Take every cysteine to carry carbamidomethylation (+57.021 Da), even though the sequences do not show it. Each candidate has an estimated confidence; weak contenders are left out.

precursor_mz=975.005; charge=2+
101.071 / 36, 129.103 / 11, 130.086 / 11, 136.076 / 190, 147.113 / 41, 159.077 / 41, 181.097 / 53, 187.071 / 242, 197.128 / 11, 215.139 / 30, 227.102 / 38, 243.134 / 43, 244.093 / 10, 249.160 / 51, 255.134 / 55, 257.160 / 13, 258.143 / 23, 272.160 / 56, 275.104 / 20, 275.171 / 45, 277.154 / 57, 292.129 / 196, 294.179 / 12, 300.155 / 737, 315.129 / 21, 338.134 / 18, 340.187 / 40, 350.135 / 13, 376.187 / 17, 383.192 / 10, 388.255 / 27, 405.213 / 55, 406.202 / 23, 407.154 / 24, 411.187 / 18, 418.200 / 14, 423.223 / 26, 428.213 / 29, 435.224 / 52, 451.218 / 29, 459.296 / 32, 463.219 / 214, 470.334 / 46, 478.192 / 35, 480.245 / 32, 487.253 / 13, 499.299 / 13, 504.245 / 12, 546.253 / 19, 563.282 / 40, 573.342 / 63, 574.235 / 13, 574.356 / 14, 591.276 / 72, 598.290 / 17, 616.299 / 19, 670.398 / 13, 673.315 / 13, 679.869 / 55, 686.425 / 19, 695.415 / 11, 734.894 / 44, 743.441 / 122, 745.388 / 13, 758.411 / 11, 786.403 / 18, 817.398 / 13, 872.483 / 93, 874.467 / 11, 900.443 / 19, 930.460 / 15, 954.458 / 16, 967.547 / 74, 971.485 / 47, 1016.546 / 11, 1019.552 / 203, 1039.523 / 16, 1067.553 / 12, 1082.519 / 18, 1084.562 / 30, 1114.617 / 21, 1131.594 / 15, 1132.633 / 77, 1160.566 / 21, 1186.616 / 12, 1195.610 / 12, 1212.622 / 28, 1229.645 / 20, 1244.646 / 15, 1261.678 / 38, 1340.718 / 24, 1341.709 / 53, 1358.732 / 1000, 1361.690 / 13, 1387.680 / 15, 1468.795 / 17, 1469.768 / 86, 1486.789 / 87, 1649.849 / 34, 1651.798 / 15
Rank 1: DALYQPEIFEGLNALQK (confidence 99%)
Molecular formula: C89H137N21O28; Bond coverage: 14 of 16; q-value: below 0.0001; Protein match: Aldo-keto reductase (RL1694, Q1MIM1); Residues: 127-143
Fragment ions: {"imm. Q": 101.071, "y1-H2O+": 129.103, "y1-NH3+": 130.086, "imm. Y": 136.076, "y1+": 147.113, "a2+": 159.077, "b2+": 187.071, "int EI-CO": 215.139, "int PE": 227.102, "int EI": 243.134, "int LY-CO": 249.160, "y2-H2O+": 257.160, "y2-NH3+": 258.143, "a3+": 272.160, "y2+": 275.171, "int LY": 277.154, "int YQ": 292.129, "b3+": 300.155, "int PEI": 340.187, "y3+": 388.255, "int LYQ": 405.213, "a4+": 435.224, "y4+": 459.296, "b4+": 463.219, "int PEIF": 487.253, "a5+": 563.282, "b5+": 591.276, "int PEIFE": 616.299, "int PEIFEG": 673.315, "y12++": 679.869, "y6+": 686.425, "y13-H2O++": 734.894, "y7+": 743.441, "y8+": 872.483, "b8+": 930.460, "y9+": 1019.552, "y10-H2O+": 1114.617, "y10+": 1132.633, "y11-NH3+": 1244.646, "y11+": 1261.678, "y12-H2O+": 1340.718, "y12-NH3+": 1341.709, "y12+": 1358.732, "y13-NH3+": 1469.768, "y13+": 1486.789, "y14+": 1649.849}

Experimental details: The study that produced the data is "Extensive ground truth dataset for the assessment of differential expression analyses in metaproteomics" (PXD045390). Protease for the digest: trypsin. The instrument in this experiment was Orbitrap Exploris 480; ions were fragmented by HCD.